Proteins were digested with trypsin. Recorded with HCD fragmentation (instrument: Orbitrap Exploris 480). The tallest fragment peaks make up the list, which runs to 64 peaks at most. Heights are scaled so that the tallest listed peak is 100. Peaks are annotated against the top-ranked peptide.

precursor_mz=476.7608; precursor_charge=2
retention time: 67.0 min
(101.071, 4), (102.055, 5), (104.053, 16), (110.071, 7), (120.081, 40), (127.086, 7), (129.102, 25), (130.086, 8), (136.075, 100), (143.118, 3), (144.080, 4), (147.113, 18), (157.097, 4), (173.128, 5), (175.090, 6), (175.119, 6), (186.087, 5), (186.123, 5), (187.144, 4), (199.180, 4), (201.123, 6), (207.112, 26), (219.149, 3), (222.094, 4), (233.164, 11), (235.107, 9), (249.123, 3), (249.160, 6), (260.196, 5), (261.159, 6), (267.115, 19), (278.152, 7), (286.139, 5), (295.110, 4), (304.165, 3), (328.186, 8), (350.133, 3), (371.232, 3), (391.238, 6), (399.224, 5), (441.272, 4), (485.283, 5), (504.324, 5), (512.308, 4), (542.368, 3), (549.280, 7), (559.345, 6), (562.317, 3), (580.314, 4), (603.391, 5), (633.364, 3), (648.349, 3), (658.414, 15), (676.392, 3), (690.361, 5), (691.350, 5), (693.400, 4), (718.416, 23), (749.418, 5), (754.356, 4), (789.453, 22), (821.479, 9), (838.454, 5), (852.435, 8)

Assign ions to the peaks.
imm(M) (104.053), y1-H2O (129.102), y1-NH3 (130.086), imm(Y) (136.075), y1 (147.113), a2 (207.112), b2 (235.107), y2 (278.152), internal-ADV (286.139), internal-DVL (328.186), b3 (350.133), y3 (391.238), internal-ADVL (399.224), internal-DVLL (441.272), y4 (504.324), y5 (603.391), y6 (718.416), y7 (789.453)

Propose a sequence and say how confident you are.
YADVLLMK - secure

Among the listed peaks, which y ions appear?
y1, y2, y3, y4, y5, y6 and y7.